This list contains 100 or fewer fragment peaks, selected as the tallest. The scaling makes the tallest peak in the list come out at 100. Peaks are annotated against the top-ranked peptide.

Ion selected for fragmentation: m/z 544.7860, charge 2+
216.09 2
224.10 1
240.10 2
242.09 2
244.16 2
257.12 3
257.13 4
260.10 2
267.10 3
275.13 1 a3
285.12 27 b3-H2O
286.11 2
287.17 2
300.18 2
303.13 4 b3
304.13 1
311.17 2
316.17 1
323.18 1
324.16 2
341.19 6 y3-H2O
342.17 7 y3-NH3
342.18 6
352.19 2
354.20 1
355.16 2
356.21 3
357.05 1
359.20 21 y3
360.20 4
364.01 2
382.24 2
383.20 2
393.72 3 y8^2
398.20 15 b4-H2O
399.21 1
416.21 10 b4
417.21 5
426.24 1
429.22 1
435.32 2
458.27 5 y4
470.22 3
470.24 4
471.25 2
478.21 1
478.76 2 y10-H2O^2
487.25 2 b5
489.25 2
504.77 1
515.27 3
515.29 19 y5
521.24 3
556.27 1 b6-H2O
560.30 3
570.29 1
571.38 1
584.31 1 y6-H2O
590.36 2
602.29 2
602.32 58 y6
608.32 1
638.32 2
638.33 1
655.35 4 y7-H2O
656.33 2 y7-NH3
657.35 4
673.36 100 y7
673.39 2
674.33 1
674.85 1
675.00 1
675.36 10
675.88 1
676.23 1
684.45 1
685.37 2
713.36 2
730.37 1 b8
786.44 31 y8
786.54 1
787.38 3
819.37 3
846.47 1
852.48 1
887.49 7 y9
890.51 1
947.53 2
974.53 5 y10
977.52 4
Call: [Carbamyl]-ASTLASGVPSR
Certainty: 0.85
Theoretical neutral mass: 1087.5622 Da | Precursor error: -4.3 ppm | Matched intensity: 69% | Cleavages seen: 8 of 10 | Neutral mass: 1087.557 Da

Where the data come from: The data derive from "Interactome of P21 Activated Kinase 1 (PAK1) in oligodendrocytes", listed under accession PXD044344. Biological source: Rattus norvegicus. The study asks which proteins bind P21-activated kinase 1 (PAK1) in oligodendrocytes, to find candidate regulators that keep PAK1 inactive during myelin formation. PAK1 was immunoprecipitated from primary rat oligodendrocyte cultures and its binding partners were identified by mass spectrometry. The sample: material: primary oligodendrocyte culture cells; treatment: anti-PAK1 immunoprecipitation; time: 4 days in vitro; extract: PAK1 immunoprecipitate, in-gel trypsin digest. Proteins were proteolysed with trypsin. Measurements were performed with timsTOF Pro as the instrument.